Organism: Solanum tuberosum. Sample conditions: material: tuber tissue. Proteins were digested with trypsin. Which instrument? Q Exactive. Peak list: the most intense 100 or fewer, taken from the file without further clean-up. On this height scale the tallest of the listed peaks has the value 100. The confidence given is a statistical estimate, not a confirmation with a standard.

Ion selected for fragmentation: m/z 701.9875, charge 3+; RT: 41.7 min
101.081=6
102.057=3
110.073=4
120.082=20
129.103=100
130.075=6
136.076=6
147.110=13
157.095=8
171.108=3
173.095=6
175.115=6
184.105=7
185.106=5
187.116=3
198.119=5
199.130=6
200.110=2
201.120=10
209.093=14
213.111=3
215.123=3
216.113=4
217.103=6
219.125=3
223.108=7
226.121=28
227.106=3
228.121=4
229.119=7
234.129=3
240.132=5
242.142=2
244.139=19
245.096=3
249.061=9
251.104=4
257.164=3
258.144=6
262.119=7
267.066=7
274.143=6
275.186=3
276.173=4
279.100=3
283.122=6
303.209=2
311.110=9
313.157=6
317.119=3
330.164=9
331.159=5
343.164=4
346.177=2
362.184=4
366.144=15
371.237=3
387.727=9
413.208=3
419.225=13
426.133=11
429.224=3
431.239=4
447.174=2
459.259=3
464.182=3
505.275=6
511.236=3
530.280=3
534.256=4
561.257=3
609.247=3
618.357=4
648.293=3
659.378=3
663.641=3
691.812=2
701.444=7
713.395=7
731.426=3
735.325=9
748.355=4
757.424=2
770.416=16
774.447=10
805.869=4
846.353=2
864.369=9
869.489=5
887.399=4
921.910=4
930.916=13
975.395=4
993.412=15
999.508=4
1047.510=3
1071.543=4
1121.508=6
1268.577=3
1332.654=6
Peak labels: y4 at 419.23 | y5 at 534.26 | y6 at 648.29 | y7 at 735.33 | y8 at 864.37 | y9 at 993.41 | y10 at 1121.51 | y10^2 at 561.26 | y11 at 1268.58 | y12^2 at 691.81 | y13^2 at 748.36 | y14^2 at 805.87 | y15^2 at 887.40 | y16^2 at 930.92 | y17^3 at 663.64 | b3 at 331.16 | b5 at 609.25 | y1-H2O at 129.10 | y2-NH3 at 258.14 | y8-H2O at 846.35 | y9-H2O at 975.40 | y16-H2O^2 at 921.91 | b2-H2O at 226.12 | immonium F at 120.08 | immonium Y at 136.08
Matches:
* DKSYDLNFKEESNDGSQK (prob. 0.99)
Elemental formula: C88H134N24O36 | Calculated mass: 2102.9393 Da | Error: +0.7 ppm | Share of listed intensity explained: 40% | Bond coverage: 14 of 17 | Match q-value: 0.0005 | Neutral mass: 2102.941 Da | Order taken from the database: G15-K18